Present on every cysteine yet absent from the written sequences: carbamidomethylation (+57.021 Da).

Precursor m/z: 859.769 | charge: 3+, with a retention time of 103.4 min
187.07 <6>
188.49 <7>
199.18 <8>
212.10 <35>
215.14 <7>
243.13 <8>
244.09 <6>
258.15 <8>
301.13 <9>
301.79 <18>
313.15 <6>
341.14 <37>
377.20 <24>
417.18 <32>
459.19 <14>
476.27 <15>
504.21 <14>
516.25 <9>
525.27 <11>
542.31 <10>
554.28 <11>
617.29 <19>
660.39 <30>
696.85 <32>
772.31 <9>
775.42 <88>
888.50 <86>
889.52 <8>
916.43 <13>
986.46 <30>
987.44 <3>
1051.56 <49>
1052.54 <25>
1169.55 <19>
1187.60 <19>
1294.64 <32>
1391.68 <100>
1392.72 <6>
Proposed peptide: IGVWNPGFDVTPNEYIDAIVTEK
Confidence in the match: 90%
Formula: C119H177N27O37
Matched intensity: 72%
Backbone bonds with an ion: 9 of 22
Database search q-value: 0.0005
Source protein: Methylthioribose-1-phosphate isomerase (MRI1, A0A8S9A081)
What each peak is: 187.07 [int. DA]; 212.10 [int. NP]; 244.09 [int. NE]; 258.15 [y2-H2O]; 301.13 [int. WN]; 341.14 [int. PNE]; 377.20 [y3]; 417.18 [int. PGFD]; 476.27 [y4]; 504.21 [int. PNEY]; 660.39 [y6]; 775.42 [y7]; 888.50 [y8]; 986.46 [b9]; 1051.56 [y9]; 1169.55 [b11-NH3]; 1294.64 [y11]; 1391.68 [y12]

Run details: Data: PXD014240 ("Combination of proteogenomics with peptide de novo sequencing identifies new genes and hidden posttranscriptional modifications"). Sample organism: Sordaria macrospora. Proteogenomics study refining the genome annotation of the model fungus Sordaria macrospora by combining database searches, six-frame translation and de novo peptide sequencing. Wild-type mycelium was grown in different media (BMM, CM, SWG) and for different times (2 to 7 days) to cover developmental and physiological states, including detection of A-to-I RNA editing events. Sample conditions: strain: R19027 (wild type); genotype: wild type; genome: PRJNA391581; material: mycelium; time: 7 days; medium: BMM liquid medium; method: trypsin digestion, pH 8. Proteolytic enzyme: trypsin.